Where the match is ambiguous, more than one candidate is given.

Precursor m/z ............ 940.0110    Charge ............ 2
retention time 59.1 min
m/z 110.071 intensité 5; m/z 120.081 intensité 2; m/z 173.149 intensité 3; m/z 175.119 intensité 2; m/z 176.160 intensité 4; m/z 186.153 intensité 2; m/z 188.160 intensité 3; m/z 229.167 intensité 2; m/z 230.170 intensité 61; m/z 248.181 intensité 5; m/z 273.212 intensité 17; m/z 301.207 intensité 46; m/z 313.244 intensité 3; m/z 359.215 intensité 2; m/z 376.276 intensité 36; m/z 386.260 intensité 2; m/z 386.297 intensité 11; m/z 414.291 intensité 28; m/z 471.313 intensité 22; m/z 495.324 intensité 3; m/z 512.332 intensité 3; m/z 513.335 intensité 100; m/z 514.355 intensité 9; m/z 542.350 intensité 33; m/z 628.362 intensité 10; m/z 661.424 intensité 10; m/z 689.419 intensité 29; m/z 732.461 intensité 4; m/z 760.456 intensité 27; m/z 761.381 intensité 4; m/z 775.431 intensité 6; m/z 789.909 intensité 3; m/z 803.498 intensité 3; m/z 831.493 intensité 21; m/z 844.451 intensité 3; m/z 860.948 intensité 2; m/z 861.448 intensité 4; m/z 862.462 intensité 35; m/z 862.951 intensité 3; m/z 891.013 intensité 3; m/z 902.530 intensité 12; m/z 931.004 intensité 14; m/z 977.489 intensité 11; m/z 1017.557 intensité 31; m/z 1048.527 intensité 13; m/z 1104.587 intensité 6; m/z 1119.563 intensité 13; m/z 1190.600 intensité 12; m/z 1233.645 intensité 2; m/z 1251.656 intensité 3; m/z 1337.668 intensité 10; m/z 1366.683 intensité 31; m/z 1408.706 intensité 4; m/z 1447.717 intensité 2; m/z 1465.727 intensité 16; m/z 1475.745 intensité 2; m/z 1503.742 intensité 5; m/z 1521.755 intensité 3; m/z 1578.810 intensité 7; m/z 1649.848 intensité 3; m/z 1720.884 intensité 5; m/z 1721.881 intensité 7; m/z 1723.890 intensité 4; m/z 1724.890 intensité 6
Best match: [+229.1629]-AIGAFAAADSFDHK[+229.1629] (prob. 0.99)
Modified residues: a TMT 6/10/11-plex tag on the N-terminus and a TMT 6/10/11-plex tag on K14; Molecular formula: C80[13C]8H133N19[15N]2O24; Calculated monoisotopic mass: 1878.0041 Da; Mass error: +1.8 ppm; Backbone bonds with an ion: 13 of 13; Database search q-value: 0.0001; Neutral mass: 1878.007 Da; Residues whose order the peaks leave open: none
Identified fragments:
110.07	immonium H
120.08	immonium F
230.17	cleaved tag
273.21	a1
301.21	b1
376.28	y1
386.30	a2
414.29	b2
471.31	b3
495.32	y2-H2O
513.34	y2
514.36	a4
542.35	b4
628.36	y3
661.42	a5
689.42	b5
732.46	a6
760.46	b6
775.43	y4
789.91	y13(2+)
803.50	a7
831.49	b7
844.45	y5-H2O
862.46	y5
902.53	b8
931.00	parent-H2O(2+)
977.49	y6
1017.56	b9
1048.53	y7
1104.59	b10
1119.56	y8
1190.60	y9
1233.65	b11-H2O
1251.66	b11
1337.67	y10
1366.68	b12
1408.71	y11
1447.72	y12-H2O
1465.73	y12
1475.75	a13
1503.74	b13
1578.81	y13

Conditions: This sample is of Mus musculus origin. Sample conditions: strain: C57BL/6J; material: quadriceps muscle; extract: TiO2 phosphopeptide enrichment (acetyl-lysine flow-through); sex: male; mixed groups: young, aged, aged + Corylin, pooled reference. Enzyme: trypsin. The experiment used Orbitrap Fusion Lumos as its mass spectrometer.